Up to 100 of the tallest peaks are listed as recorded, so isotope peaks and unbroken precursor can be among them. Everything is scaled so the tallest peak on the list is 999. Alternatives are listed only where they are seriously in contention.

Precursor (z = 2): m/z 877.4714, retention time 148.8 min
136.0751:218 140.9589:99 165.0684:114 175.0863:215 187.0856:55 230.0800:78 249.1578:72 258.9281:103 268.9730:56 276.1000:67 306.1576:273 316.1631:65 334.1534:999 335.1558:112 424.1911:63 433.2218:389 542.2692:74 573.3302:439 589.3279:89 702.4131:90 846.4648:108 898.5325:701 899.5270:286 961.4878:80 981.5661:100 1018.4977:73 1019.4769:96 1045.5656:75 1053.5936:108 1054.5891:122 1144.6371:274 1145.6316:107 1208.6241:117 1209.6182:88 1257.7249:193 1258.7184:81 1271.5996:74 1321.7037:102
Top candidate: FWVIYM[Oxidation]PVLSQQVK, probability 0.99
Mods: oxidation on M6; Share of listed intensity explained: 59%; Bond coverage: 7 of 13; Stretches of unproven order: F1-W2, P7-V8, S10-K14
Interpreted peaks:
136.08	imm(Y)
306.16	a2
334.15	b2
335.16	b2 M+1
424.19	int(IYM[Oxidation])
433.22	b3
589.33	y5
702.41	y6
898.53	y8
981.57	y9-CH4SO
1045.57	y9
1144.64	y10-CH4SO
1145.63	y10-CH4SO M+1
1208.62	y10
1209.62	y10 M+1
1321.70	y11

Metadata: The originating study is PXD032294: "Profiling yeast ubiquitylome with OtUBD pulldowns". In terms of species, the sample is from Saccharomyces cerevisiae. For digestion, trypsin was used. For these measurements the instrument was Q Exactive.